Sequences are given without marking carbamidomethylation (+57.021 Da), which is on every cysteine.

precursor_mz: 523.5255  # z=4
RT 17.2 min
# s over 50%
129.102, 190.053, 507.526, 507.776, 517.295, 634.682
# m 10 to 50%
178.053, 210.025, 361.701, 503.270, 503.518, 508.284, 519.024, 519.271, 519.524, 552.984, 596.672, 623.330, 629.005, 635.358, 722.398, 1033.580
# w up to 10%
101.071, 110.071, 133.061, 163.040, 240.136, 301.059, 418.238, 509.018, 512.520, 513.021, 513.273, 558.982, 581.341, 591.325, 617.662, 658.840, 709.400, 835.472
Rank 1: (+42.01)-M(+15.99)NNQKQQKPTLSGQRFK, very high, 99%
Modified residues: acetylation on the N-terminus and oxidation on M1
Monoisotopic mass: 2090.0691 Da
Precursor mass error: +1.8 ppm
Share of listed intensity explained: 74%
Backbone bonds with an ion: 8 of 16
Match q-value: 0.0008
Fragment annotation:
ion	m/z
immonium Q	101.071
y1-H2O	129.102
b1	190.053
y6²⁺	361.701
y7²⁺	418.238
precursor-CH4SO⁴⁺	507.526
precursor-CH4SO⁴⁺ isotope	507.776
y9-H2O²⁺	508.284
y9²⁺	517.295
precursor-H2O⁴⁺	519.024
precursor-NH3⁴⁺	519.271
precursor-NH3⁴⁺ isotope	519.524
y10²⁺	581.341
y15³⁺	596.672
y16³⁺	634.682
y5	635.358
y12²⁺	709.400
y6	722.398
y7	835.472
y9	1033.580

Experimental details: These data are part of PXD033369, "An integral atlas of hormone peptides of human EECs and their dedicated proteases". The sample material stems from Homo sapiens. Experimental condition: genotype: CPE knockout. The peptides were analyzed without enzymatic digestion. Instrument | Orbitrap Exploris 480.